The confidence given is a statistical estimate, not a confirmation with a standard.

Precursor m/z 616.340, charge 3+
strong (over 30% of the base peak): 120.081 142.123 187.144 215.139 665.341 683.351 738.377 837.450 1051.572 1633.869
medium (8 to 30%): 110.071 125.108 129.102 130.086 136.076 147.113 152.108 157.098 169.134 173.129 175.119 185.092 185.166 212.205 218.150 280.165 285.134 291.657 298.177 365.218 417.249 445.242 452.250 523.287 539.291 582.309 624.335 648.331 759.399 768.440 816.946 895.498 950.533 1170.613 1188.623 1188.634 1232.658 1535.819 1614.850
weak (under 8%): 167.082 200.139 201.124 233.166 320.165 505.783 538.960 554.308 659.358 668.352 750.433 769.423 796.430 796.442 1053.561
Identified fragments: 147.113 is y1+, 218.150 is y2+, 365.218 is y3+, 452.250 is y4+, 523.287 is y5+, 624.335 is y6+, 738.377 is y7+, 837.450 is y8+, 950.533 is y9+, 1051.572 is y10+, 1188.634 is y11+, 668.352 is y12++, 1535.819 is y14+, 816.946 is y15++, 215.139 is b2+, 796.430 is b7+, 505.783 is b9++, 129.102 is y1-H2O+, 130.086 is y1-NH3+, 200.139 is y2-H2O+, 201.124 is y2-NH3+, 1170.613 is y11-H2O+, 659.358 is y12-H2O++, 759.399 is y14-H2O++, 1614.850 is y15-H2O+, 187.144 is a2+, 768.440 is a7+, 157.098 is int. PS-CO, 167.082 is int. PS-H2O, 185.092 is int. PS, 280.165 is int. PSL-H2O, 285.134 is int. FH, 298.177 is int. PSL, 445.242 is int. PSLF, 683.351 is int. PSLFHT, 110.071 is Imm-H, 120.081 is Imm-F
Leading candidate: LTPSLFHTIVNTASFAK
Estimated probability: 99%
Formula: C86H135N21O24
Monoisotopic mass: 1845.9989 Da
Taxon: Bacillus subtilis
Neutral mass: 1845.998 Da
Order not fixed by the main ion series: L1-T2, S4-L5

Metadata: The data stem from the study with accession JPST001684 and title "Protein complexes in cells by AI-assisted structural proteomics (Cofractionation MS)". The analysed material came from Bacillus subtilis subsp. subtilis str. 168. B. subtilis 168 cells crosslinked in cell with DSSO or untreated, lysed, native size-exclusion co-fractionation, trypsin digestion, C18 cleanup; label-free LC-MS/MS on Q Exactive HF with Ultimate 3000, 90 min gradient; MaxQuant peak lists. Sample details: strain: 168. The digestion used trypsin.